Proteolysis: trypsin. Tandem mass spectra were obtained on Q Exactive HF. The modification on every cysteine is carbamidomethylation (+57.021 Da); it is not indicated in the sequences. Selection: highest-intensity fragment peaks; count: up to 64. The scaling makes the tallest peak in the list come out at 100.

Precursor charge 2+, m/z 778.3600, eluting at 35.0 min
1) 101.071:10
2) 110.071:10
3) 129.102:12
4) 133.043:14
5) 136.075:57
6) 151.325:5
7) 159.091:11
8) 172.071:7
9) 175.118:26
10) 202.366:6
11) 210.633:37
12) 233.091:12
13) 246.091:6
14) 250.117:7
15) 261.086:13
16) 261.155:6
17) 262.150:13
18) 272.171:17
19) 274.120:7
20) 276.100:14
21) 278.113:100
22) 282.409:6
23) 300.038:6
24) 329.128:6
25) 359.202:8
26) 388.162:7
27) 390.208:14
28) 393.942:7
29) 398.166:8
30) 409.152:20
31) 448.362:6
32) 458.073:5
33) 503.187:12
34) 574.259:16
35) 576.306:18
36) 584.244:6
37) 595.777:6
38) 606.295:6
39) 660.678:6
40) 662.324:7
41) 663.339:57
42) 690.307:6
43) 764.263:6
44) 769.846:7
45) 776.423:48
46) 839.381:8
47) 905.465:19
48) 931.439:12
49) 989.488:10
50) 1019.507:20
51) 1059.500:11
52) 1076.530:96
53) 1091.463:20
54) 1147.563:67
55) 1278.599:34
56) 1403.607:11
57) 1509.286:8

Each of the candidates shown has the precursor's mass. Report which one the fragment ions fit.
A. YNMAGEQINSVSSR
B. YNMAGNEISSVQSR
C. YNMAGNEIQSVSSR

B, peptide YNMAGNEISSVQSR.

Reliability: very high
Marked peaks: b2+ (278.113), y10+ (1076.530), y11+ (1147.563), Y immonium (136.075), y6+ (663.339), y7+ (776.423), y12+ (1278.599), y1+ (175.118), b3+ (409.152), y9+ (1019.507), y8+ (905.465), y5+ (576.306), y3+ (390.208), y2+ (262.150), b2-NH3+ (261.086), y10-NH3+ (1059.500), Q immonium (101.071), precursor-NH3++ (769.846), int(GN) (172.071), a2+ (250.117), int(NM) (246.091)